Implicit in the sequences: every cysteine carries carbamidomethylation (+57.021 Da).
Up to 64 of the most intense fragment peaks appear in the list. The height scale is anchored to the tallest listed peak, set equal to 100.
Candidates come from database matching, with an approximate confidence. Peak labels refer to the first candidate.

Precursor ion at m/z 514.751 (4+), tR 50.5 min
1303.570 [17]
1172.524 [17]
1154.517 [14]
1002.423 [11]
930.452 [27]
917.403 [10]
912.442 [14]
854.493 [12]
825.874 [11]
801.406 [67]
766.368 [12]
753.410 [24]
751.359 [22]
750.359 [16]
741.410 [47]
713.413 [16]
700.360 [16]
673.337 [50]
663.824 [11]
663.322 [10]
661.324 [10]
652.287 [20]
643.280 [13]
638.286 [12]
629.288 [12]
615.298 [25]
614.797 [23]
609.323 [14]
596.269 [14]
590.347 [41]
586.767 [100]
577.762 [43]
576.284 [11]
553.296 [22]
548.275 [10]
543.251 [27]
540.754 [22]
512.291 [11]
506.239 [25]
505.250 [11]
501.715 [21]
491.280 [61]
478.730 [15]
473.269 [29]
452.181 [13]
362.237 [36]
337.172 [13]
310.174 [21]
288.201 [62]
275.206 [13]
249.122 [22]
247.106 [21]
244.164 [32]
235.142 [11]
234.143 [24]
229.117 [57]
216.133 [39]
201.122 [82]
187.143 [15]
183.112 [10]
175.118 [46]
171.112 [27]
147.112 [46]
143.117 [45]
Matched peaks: y1 +K at 147.112; y2 +K at 275.206; y3 +S at 362.237; y4 +E at 491.280; y5 +V at 590.347; y6 +Y at 753.410; y14+++ at 596.269; y15+++ +V at 629.288; b2 +AV at 171.112; b8++ at 478.730; b9++ +E at 543.251; b10 +S at 1172.524; b10++ at 586.767; b11 +M at 1303.570; b11++ at 652.287; y4-H2O at 473.269; b10-H2O at 1154.517; b10-H2O++ at 577.762; b11-H2O++ at 643.280; a2 at 143.117
Candidates:
1) AVVHYRDDESMYVESKK (0.99)
Modifications: none; Elemental formula: C89H138N24O30S; Intensity explained: 37%; Bonds covered: 11 of 16; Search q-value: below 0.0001; Protein: Arp2/3 complex 34 kDa subunit (ARPC2, A0A671WW86); Location: 142-158; Organism: Sparus aurata; Observed mass: 2054.975 Da; Order not shown by the fragments: A1-V2, H4-D8

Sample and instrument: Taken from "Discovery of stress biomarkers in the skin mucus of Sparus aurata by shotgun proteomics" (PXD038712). organism=Sparus aurata. The sample: material: skin mucus; treatment: hypoxia. The peptides result from digestion with trypsin. Instrument: Q Exactive.